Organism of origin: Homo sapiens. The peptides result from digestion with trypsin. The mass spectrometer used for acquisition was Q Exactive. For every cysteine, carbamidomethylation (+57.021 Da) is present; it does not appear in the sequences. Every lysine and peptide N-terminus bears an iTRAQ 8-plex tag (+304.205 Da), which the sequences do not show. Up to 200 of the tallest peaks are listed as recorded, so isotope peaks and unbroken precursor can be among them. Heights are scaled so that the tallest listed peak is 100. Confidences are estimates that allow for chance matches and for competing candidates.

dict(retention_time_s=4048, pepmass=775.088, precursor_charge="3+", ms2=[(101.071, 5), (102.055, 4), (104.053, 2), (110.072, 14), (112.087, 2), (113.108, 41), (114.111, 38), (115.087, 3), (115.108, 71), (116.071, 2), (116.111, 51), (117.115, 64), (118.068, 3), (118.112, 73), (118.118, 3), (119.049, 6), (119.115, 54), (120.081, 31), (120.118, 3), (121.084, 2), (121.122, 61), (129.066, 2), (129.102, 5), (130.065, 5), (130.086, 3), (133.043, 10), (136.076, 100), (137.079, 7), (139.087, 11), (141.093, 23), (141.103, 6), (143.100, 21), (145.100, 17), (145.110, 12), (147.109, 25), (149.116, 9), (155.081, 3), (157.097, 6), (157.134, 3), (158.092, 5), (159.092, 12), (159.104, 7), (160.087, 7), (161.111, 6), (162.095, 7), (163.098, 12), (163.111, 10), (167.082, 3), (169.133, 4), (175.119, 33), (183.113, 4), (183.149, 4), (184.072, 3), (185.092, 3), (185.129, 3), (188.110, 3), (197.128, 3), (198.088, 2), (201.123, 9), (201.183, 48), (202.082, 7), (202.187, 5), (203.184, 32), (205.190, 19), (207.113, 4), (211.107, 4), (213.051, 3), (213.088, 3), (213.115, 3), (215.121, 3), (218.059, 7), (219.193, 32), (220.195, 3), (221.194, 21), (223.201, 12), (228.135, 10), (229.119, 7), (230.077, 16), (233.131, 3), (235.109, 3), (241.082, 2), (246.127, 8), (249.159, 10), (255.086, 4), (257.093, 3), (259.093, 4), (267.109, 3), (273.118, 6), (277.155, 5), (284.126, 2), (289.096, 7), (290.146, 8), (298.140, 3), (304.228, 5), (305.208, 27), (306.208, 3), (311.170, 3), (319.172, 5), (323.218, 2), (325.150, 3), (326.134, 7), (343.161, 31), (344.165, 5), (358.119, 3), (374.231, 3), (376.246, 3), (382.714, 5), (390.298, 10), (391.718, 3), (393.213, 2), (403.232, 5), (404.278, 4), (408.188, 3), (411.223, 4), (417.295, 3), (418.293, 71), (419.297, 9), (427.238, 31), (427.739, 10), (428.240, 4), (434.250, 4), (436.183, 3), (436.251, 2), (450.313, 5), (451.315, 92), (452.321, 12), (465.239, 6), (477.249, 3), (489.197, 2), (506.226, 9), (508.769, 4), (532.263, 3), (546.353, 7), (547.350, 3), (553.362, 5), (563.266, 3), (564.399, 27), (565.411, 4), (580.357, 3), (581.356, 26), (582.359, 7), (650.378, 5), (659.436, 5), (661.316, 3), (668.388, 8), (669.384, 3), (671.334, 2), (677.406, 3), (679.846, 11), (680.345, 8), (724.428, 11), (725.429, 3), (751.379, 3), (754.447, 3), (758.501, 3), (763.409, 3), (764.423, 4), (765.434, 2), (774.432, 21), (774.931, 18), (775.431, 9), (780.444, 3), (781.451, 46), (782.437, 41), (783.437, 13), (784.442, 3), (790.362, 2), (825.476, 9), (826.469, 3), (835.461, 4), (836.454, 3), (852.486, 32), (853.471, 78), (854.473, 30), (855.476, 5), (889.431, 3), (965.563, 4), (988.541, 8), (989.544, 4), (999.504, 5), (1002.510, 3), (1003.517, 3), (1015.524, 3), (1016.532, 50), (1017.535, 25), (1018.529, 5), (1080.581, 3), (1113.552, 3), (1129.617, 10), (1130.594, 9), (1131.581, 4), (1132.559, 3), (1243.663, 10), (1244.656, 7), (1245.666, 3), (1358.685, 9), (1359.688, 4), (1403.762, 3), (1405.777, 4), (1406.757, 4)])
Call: LYSNAYLNDLAGCIK
P(correct): 99%
Formula: C90[13C]14H167N25[15N]2O30S
Matched intensity: 62%
Bonds covered: 14 of 14
Protein match: Aldehyde dehydrogenase 1A1 (ALDH1A1, P00352)
Organism: Homo sapiens
Stretches of unproven order: none
Peak labels:
101.07	int(AG-CO)
113.11	reporter
114.11	reporter
115.11	reporter
116.11	reporter
117.12	reporter
118.11	reporter
118.12	reporter
119.12	reporter
120.12	reporter
121.12	reporter
129.07	int(AG)
133.04	C(cam) immonium
136.08	Y immonium
137.08	Y immonium isotope
157.13	int(LA-CO)
184.07	int(SN-H2O)
185.13	int(LA)
201.12	int(DL-CO)
202.08	int(SN)
218.06	int(GC)
228.14	int(LN)
229.12	int(DL)
230.08	int(ND)
249.16	int(YL-CO)
273.12	int(SNA)
277.16	int(YL)
289.10	int(AGC)
305.21	whole tag
306.21	whole tag isotope
343.16	int(LND)
344.17	int(LND) isotope
382.71	y4-NH3++
390.30	a1
418.29	b1
419.30	b1 isotope
436.18	int(YSNA)
451.32	y1
452.32	y1 isotope
506.23	int(YLND)
553.36	a2
564.40	y2
581.36	b2
582.36	b2 isotope
650.38	b3-H2O
668.39	b3
724.43	y3
725.43	y3 isotope
764.42	b4-H2O
781.45	y4
782.44	b4
783.44	b4 isotope
784.44	b4 2nd isotope
825.48	a5
835.46	b5-H2O
836.45	b5-NH3
852.49	y5
853.47	b5
854.47	b5 isotope
855.48	b5 2nd isotope
965.56	y6
988.54	a6
989.54	a6 isotope
999.50	b6-NH3
1016.53	b6
1017.54	b6 isotope
1080.58	y7
1129.62	b7
1243.66	b8
1244.66	b8 isotope
1245.67	b8 2nd isotope
1358.69	b9
1359.69	b9 isotope
Likely interfering peptide: IQLVEEELDR (2+), giving y1 175.12, y2 290.15, b2 546.35, b3 659.44, y5 661.32, b4 758.50, y8 1002.51